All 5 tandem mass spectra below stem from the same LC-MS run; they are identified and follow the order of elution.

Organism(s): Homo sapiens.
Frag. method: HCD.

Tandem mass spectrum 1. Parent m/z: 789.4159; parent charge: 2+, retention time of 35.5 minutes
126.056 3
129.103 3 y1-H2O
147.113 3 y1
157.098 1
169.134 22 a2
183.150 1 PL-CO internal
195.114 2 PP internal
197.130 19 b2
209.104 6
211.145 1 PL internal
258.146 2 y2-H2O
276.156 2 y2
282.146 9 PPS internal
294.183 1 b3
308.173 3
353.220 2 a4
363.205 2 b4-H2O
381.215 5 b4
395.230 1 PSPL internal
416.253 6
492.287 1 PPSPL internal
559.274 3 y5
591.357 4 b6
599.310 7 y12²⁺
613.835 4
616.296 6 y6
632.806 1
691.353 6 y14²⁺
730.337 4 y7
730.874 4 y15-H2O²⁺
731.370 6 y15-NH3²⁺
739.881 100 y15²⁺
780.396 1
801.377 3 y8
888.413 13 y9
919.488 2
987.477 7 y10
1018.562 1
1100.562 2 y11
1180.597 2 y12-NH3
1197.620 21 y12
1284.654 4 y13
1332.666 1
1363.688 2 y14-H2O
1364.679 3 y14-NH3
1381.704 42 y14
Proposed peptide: VPPSPLVSANGPGEEK
Est. probability: 0.99
Modifications: none | Protein's organism: Homo sapiens

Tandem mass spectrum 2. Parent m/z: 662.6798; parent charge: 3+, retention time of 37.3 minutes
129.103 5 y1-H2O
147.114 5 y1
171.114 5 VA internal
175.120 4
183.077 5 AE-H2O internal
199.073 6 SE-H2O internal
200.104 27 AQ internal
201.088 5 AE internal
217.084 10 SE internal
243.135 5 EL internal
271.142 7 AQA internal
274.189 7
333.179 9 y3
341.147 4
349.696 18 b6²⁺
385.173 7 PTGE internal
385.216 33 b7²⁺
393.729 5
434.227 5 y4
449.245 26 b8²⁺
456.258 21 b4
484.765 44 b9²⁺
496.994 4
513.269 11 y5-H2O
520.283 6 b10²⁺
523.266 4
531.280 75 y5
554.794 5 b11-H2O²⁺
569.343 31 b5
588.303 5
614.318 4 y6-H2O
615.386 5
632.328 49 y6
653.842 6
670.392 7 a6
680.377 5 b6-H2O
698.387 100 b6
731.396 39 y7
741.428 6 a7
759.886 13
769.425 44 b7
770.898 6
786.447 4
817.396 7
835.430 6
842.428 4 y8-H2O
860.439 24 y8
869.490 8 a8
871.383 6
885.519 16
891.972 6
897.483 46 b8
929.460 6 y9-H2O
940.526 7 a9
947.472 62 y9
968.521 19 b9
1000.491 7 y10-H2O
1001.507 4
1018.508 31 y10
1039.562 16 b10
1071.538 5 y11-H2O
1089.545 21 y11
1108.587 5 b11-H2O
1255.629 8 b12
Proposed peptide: RVAELEAQAASEVTPTGEK
Est. probability: 0.99
Modifications: none | Protein's organism: Homo sapiens

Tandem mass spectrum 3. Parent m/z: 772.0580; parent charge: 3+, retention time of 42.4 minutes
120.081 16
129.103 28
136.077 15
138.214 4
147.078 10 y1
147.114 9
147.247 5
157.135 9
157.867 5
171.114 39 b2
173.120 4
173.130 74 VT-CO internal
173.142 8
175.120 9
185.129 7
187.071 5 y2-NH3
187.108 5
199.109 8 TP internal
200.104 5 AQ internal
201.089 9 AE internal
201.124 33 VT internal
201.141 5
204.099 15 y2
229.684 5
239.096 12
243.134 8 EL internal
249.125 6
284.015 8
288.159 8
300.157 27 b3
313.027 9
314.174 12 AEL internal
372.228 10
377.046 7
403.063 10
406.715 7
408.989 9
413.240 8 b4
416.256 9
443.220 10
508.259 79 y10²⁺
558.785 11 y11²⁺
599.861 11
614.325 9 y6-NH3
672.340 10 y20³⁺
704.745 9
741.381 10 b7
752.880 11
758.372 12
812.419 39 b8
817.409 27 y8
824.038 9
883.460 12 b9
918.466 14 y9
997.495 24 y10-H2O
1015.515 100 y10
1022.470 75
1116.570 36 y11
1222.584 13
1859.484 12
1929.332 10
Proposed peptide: VAELEAQAASEVTPTGEKEGLGQ
Est. probability: 0.99
Modifications: none | Protein's organism: Homo sapiens

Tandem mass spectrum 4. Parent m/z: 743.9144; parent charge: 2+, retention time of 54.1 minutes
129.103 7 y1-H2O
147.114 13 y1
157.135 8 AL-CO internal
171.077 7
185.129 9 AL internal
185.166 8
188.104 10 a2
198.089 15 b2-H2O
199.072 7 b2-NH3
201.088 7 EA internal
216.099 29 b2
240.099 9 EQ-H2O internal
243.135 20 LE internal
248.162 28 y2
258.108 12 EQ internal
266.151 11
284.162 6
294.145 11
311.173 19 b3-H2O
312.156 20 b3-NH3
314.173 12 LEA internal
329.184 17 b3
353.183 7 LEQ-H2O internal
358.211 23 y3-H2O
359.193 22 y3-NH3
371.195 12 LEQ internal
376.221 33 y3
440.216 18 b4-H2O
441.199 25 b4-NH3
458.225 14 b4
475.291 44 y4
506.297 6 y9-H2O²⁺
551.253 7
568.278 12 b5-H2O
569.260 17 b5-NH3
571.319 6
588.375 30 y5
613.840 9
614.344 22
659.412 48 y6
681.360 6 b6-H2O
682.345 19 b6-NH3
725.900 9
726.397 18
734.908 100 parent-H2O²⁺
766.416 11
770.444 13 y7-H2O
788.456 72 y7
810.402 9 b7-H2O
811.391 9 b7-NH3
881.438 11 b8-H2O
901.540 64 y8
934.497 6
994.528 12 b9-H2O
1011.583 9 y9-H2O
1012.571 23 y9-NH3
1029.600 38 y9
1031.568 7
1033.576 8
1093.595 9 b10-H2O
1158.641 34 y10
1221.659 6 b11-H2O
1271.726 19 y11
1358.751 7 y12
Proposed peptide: QSLEQLEALVQTK
Est. probability: 0.99
Modifications: none | Protein's organism: Homo sapiens

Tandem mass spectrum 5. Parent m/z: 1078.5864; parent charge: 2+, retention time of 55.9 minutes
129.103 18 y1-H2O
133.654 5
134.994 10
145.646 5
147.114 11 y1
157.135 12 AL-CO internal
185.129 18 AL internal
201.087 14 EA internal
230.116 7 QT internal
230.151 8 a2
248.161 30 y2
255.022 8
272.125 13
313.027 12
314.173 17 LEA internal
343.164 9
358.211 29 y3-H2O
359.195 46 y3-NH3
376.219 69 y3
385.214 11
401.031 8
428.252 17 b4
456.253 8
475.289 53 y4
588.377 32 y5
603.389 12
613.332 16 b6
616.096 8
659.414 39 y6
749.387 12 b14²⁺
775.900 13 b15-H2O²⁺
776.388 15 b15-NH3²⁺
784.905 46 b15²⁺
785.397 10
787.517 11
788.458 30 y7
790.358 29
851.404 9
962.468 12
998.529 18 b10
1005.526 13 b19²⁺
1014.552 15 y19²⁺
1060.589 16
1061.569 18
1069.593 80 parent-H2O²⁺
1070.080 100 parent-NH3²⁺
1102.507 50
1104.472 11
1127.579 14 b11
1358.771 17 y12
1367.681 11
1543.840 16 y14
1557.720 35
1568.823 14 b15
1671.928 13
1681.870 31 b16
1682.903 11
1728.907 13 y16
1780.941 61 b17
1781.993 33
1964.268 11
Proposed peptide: KEGLGQGQSLEQLEALVQTK
Est. probability: 0.99
Modifications: none | Protein's organism: Homo sapiens